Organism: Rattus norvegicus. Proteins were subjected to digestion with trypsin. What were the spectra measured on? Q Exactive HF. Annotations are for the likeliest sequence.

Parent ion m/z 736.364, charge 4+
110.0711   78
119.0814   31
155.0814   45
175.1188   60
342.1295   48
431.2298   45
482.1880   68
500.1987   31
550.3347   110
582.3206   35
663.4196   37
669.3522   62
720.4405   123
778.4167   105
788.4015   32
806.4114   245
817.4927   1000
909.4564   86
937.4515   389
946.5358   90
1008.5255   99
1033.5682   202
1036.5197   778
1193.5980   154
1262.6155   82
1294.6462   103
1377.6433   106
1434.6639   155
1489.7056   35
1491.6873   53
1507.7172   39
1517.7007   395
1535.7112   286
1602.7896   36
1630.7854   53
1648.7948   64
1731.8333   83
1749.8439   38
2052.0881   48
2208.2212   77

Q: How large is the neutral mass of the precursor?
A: 2941.427 Da, which is the difference m/z − 1.00728 multiplied by 4.

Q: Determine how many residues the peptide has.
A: The peptide is 23 residues long.

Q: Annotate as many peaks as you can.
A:
175.1188 → y1
550.3347 → y4
663.4196 → y5
720.4405 → y6
817.4927 → y7
946.5358 → y8
1033.5682 → y9
1193.5980 → y10
1294.6462 → y11
582.3206 → b2
669.3522 → b3
806.4114 → b4
937.4515 → b5
1036.5197 → b6
1262.6155 → b8
1377.6433 → b9
1434.6639 → b10
1535.7112 → b11
1648.7948 → b12
1749.8439 → b13
788.4015 → b4-H2O
1517.7007 → b11-H2O
1630.7854 → b12-H2O
1731.8333 → b13-H2O
778.4167 → a4
909.4564 → a5
1008.5255 → a6
1507.7172 → a11
155.0814 → int PG
342.1295 → int PED
431.2298 → int PGIY
500.1987 → int PEDGT
110.0711 → imm(H)

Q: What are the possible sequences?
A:
* [TMTpro]-YNSHMVPEDGTLTC[Carbamidomethyl]SEPGIYVLR - 99%

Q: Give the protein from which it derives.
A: SEC14-like protein 2 (Sec14l2, Q99MS0), residues 342 to 364.

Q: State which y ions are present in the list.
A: y1, y4, y5, y6, y7, y8, y9, y10 and y11.

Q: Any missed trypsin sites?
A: Zero.

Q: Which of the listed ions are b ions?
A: b2, b3, b4, b5, b6, b8, b9, b10, b11, b12 and b13.